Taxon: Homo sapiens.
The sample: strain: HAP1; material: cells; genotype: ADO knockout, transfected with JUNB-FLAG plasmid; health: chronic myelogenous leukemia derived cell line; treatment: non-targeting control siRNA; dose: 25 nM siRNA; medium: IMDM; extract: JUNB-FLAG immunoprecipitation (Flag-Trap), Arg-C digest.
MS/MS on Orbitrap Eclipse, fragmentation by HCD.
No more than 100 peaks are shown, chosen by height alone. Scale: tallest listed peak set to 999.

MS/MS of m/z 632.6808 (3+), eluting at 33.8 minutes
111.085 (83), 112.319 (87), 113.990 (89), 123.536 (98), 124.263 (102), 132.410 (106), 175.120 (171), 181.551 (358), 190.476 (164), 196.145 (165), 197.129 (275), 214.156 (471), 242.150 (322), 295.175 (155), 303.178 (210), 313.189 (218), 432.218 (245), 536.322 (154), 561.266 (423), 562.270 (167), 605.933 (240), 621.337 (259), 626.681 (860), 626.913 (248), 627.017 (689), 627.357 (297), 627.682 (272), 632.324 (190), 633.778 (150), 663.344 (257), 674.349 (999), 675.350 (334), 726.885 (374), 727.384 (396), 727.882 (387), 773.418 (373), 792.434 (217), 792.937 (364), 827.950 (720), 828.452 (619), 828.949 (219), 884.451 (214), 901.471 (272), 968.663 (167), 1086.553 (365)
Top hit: QLALQQKGQQVIEEQR
How sure: very strong, 99%
Not ruled out: n/a
Mods: none | Elemental formula: C80H138N26O27 | Calculated monoisotopic mass: 1895.0225 Da | Mass error: -1.0 ppm | Matched intensity: 77% | Bonds covered: 10 of 15 | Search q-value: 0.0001 | Protein match: Pleckstrin homology-like domain family B member 1 (PHLDB1, Q86UU1) | Location: 1034-1049 | Taxon: Homo sapiens | Neutral mass: 1895.021 Da
Matched peaks: y1 at 175.12, y2 at 303.18, y3 at 432.22, y4 at 561.27, y5 at 674.35, y6 at 773.42, y7 at 901.47, y9 at 1086.55, y13(2+) at 792.43, y14(2+) at 827.95, b2 at 242.15, b3 at 313.19, y7-NH3 at 884.45, y11-NH3(2+) at 663.34, y12-H2O(2+) at 726.89, y12-NH3(2+) at 727.38, b3-H2O at 295.18, b5-H2O at 536.32, a2 at 214.16, prec-H2O(3+) at 626.68, y4 isotope at 562.27, prec-H2O(3+) isotope at 627.02, prec-H2O(3+) 2nd isotope at 627.36, y5 isotope at 675.35, y12-NH3(2+) isotope at 727.88, y13(2+) isotope at 792.94, y14(2+) isotope at 828.45, y14(2+) 2nd isotope at 828.95